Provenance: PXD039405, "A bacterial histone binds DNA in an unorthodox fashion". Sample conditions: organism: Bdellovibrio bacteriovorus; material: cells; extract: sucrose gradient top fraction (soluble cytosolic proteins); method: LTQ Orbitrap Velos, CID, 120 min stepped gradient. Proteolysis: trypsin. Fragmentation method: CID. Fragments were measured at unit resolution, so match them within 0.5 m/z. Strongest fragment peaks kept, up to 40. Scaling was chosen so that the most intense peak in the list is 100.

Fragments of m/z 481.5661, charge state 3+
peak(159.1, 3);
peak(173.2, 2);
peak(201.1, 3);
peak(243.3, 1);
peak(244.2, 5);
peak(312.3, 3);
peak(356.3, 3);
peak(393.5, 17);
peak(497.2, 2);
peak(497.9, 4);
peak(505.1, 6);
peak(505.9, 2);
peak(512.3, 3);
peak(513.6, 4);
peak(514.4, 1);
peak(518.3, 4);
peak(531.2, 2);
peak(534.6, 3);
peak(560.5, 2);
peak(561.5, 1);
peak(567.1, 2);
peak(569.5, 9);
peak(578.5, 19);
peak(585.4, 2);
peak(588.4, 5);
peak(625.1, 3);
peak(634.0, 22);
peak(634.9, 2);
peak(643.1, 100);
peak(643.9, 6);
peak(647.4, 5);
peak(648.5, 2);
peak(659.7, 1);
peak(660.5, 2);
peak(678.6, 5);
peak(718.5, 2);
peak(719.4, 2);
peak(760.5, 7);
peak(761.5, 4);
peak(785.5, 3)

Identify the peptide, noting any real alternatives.
SAEEQLGSETVHR
Conf.: 0.99
Other possibilities: none found

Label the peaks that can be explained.
643.1: y_11 2+; 634.0: y_11-H2O 2+; 578.5: y_10 2+; 393.5: y_7 2+; 569.5: y_10-H2O 2+; 678.6: y_12 2+; 159.1: b_2; 512.3: y_4; 785.5: y_7; 312.3: y_2

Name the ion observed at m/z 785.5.
The ion observed at m/z 785.5 is y_7. It represents the last 7 residues (GSETVHR), charge 1+.

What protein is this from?
Uncharacterized protein (B9G79_17355, A0A1Z3NCP3, Bdellovibrio bacteriovorus), residues 170 to 182.

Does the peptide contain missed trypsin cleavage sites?
No site was missed.